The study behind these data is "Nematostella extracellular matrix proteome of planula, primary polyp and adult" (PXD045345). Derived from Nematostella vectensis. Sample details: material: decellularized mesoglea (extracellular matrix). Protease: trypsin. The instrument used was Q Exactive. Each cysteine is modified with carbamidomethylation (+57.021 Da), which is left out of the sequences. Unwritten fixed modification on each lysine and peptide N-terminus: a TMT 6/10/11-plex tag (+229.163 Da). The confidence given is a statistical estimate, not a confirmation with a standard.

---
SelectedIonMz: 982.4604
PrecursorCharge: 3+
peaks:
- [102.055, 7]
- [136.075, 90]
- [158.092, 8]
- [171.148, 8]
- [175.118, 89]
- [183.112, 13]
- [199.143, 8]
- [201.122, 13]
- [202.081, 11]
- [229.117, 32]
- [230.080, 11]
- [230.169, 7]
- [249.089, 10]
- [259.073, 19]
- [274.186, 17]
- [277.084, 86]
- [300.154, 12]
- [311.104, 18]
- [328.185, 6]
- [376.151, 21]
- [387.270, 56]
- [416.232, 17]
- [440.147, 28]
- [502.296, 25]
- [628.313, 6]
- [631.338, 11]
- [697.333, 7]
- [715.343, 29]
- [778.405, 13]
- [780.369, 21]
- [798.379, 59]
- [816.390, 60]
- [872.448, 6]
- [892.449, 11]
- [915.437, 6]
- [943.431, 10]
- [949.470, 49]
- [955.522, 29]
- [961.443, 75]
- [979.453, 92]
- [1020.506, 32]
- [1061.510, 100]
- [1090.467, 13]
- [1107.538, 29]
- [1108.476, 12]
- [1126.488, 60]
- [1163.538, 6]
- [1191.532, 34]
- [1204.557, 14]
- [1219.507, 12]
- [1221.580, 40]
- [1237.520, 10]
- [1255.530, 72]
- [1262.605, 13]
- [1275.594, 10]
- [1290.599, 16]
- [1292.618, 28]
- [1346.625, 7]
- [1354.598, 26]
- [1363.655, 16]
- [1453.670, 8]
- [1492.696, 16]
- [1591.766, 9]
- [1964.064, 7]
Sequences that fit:
  ADDPSTYM[+15.9949]EVVEAANSAGNFEDLVR [0.99]
Modifications: oxidation on M8
Molecular formula: C122[13C]4H194N31[15N]O47S
Monoisotopic mass: 2944.3599 Da
Precursor error: -0.2 ppm
Intensity explained: 85%
Cleavages seen: 22 of 24
Source protein: Clathrin heavy chain (NEMVEDRAFT_v1g163153, A7RVC0)
Protein positions: 1132-1156
Ion assignments:
E immonium: 102.055
Y immonium: 136.075
y1-NH3+: 158.092
internal VV-CO: 171.148
y1+: 175.118
internal VV: 199.143
internal EV-CO: 201.122
internal NS: 202.081
internal EV: 229.117
tag ion: 230.169
internal M[+15.9949]E-CO: 249.089
internal M[+15.9949]E-H2O: 259.073
y2+: 274.186
internal M[+15.9949]E: 277.084
internal VEA: 300.154
internal YM[+15.9949]: 311.104
internal EVV: 328.185
internal M[+15.9949]EV: 376.151
y3+: 387.270
b2+: 416.232
internal YM[+15.9949]E: 440.147
y4+: 502.296
b4+: 628.313
y5+: 631.338
b5-H2O+: 697.333
b5+: 715.343
y6+: 778.405
b6-H2O+: 798.379
b6+: 816.390
y7+: 892.449
y8+: 949.470
b7-H2O+: 961.443
b7+: 979.453
y9+: 1020.506
y10+: 1107.538
b8-H2O+: 1108.476
b8+: 1126.488
b9-CH4SO+: 1191.532
y11-NH3+: 1204.557
y11+: 1221.580
b9-H2O+: 1237.520
b9+: 1255.530
y12-NH3+: 1275.594
b10-CH4SO+: 1290.599
y12+: 1292.618
y13-NH3+: 1346.625
b10+: 1354.598
y13+: 1363.655
b11+: 1453.670
y14+: 1492.696
y15+: 1591.766